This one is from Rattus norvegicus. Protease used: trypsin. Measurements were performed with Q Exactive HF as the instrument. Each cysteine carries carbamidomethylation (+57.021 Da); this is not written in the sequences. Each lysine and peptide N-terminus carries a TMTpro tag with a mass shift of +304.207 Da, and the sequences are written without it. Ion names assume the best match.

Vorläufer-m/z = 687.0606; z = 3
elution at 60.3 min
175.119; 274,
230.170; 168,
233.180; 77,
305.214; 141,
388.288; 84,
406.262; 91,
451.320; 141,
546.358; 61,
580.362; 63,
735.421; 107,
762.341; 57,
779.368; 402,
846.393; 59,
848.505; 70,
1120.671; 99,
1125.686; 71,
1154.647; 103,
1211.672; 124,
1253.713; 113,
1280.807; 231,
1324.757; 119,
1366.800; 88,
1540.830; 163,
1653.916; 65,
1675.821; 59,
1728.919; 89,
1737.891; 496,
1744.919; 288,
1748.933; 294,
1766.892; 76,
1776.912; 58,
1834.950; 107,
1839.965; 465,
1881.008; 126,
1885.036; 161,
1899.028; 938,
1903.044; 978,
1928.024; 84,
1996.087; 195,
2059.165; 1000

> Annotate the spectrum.
175.119 [y1+], 779.368 [y6+], 1211.672 [y7+], 1324.757 [y8+], 1540.830 [y10+], 1653.916 [y11+], 406.262 [b1+], 735.421 [b4+], 848.505 [b5+], 1280.807 [b6+], 762.341 [y6-NH3+], 2059.165 [parent+], 305.214 [whole tag]

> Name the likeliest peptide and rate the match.
TISELKPTYQDR 99%

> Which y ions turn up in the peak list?
y1, y6, y7, y8, y10 and y11.

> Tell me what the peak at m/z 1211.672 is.
The ion observed at m/z 1211.672 is y7+. It represents the last 7 residues (KPTYQDR), charge 1+.

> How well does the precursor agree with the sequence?
m/z (calc) = 687.0608; error = -0.3 ppm.

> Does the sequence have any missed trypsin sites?
None were missed.